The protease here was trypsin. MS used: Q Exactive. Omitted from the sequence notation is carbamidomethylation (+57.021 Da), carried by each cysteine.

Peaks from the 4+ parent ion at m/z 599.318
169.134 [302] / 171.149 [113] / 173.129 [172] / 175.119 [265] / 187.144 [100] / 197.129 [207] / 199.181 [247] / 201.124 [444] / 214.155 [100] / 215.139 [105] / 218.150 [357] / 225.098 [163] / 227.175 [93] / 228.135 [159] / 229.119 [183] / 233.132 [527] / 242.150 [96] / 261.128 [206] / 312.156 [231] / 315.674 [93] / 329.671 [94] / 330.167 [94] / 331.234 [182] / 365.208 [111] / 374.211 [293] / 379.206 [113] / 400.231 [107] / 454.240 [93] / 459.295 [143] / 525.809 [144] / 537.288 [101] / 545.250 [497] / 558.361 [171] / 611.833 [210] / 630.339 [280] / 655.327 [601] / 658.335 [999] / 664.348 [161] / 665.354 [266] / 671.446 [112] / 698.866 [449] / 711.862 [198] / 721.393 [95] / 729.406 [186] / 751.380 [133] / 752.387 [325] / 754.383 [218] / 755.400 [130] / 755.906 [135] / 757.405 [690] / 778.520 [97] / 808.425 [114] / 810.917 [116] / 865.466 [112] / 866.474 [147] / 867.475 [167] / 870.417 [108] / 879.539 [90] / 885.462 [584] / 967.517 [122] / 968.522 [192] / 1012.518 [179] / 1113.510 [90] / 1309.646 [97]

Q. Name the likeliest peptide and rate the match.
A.
- DRLCLVQLSSGDGNAHLVQIAK (99%)

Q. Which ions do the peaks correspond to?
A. 201.124 is y2-NH3; 214.155 is int. QL-CO; 218.150 is y2; 228.135 is int. VQ; 242.150 is int. QL; 329.671 is b5++; 331.234 is y3; 379.206 is b6++; 459.295 is y4; 525.809 is y10++; 545.250 is b4; 558.361 is y5; 611.833 is y12++; 630.339 is a5; 658.335 is b5; 671.446 is y6; 698.866 is y14++; 729.406 is a6; 755.400 is y15++; 755.906 is y15++ 13C; 757.405 is b6; 810.917 is y16-NH3++; 879.539 is y8; 885.462 is b7

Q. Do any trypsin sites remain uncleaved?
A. 1 left uncut: after R2.

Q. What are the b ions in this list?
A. b4, b5, b6 and b7.

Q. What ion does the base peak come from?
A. That's b5 at m/z 658.335, in other words the first 5 residues (DRLCL), charge 1+.

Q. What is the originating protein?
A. 3'-5' exonuclease (Pden_2609, A1B5A2), residues 34 to 55.